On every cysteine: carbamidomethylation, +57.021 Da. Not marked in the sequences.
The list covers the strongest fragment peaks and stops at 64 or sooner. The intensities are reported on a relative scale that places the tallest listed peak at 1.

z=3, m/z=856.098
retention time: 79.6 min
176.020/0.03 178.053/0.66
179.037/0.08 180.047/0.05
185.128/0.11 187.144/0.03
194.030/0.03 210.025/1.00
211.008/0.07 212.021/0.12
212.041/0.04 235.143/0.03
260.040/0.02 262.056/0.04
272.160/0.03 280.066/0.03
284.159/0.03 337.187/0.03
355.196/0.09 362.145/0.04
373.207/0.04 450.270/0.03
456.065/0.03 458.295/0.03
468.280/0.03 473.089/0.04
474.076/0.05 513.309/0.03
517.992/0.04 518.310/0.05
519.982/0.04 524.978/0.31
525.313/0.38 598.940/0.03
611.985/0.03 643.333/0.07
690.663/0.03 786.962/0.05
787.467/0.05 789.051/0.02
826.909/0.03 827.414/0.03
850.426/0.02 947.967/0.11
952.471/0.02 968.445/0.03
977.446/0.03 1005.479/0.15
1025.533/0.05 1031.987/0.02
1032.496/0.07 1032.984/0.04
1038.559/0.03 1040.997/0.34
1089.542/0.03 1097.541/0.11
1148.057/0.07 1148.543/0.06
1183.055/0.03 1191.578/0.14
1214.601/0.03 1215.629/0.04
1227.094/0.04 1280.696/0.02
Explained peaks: 185.128 -> b2, 272.160 -> b3, 355.196 -> b4-18, 373.207 -> b4, 468.280 -> b5-18, 826.909 -> y13^2, 827.414 -> y13^2 13C, 850.426 -> precursor-17^3, 947.967 -> y15^2, 1005.479 -> y16^2, 1031.987 -> y17-18^2, 1032.496 -> y17-17^2, 1038.559 -> y8, 1040.997 -> y17^2, 1097.541 -> y18^2, 1148.057 -> y19^2, 1183.055 -> y20-17^2, 1191.578 -> y20^2, 1227.094 -> y21^2, 1280.696 -> y10
Candidate sequences:
1. LASTIADNQEQDLEKTRQYSQK - good, 90%
Modified residues: none
Chemical formula: C107H176N32O41
Matched intensity: 28%
Protein's organism: Homo sapiens
Measured neutral mass: 2565.272 Da
Residues whose order the peaks leave open: N8-Q9, E10-D12, L13-E14, K15-K22

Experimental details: Species in the dataset: Homo sapiens and Mus musculus. Cleavage enzyme: trypsin. The mass spectrometer used for acquisition was Q Exactive.